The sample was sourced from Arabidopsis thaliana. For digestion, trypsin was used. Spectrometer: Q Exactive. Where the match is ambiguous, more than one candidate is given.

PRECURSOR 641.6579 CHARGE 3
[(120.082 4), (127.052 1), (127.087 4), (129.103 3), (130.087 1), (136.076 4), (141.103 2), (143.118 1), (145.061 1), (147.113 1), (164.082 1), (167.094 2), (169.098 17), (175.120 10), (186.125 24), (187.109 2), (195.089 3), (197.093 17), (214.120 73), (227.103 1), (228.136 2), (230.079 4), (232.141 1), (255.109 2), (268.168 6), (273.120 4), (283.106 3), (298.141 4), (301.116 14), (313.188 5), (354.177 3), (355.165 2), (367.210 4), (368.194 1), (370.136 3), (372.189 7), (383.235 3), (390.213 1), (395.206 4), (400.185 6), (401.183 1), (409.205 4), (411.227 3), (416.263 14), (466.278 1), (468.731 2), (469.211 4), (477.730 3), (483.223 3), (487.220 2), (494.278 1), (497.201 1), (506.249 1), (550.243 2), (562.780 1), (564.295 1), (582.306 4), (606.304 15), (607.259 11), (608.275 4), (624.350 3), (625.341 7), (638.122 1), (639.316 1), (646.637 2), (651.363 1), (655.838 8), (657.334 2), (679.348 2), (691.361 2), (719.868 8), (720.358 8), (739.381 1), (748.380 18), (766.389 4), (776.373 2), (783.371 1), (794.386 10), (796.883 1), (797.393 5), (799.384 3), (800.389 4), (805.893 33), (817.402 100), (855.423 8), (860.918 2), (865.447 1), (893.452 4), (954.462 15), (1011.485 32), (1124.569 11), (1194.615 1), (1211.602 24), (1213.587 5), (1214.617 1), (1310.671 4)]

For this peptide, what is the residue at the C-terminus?
R, that is, arginine.

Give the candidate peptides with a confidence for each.
VNVN(deam)GGAVSLGHPLGC(cam)SGAR - almost certain, 99%

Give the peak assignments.
127.052  int SG-H2O
145.061  int SG
167.094  int GH-CO
169.098  int VS-H2O
175.120  y1
186.125  a2
187.109  int VS
195.089  int GH
197.093  b2-NH3
214.120  b2
228.136  int GAV
230.079  int N(deam)GG
268.168  int PLG
301.116  int N(deam)GGA
313.188  b3
390.213  y4
395.206  int SLGH
409.205  y8 2+
468.731  y9-H2O 2+
477.730  y9 2+
506.249  y10 2+
550.243  y5
606.304  y12 2+
607.259  y6
655.838  y13 2+
691.361  y14 2+
719.868  y15 2+
739.381  y16-H2O 2+
748.380  y16 2+
796.883  y17-H2O 2+
805.893  y17 2+
817.402  y8
855.423  y18 2+
954.462  y9
1011.485  y10
1124.569  y11
1211.602  y12
1310.671  y13

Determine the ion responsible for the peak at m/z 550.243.
For m/z 550.243, the assignment is y5: the last 5 residues (CSGAR), charge 1+.

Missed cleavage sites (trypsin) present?
There are none.

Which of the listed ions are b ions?
b2 and b3.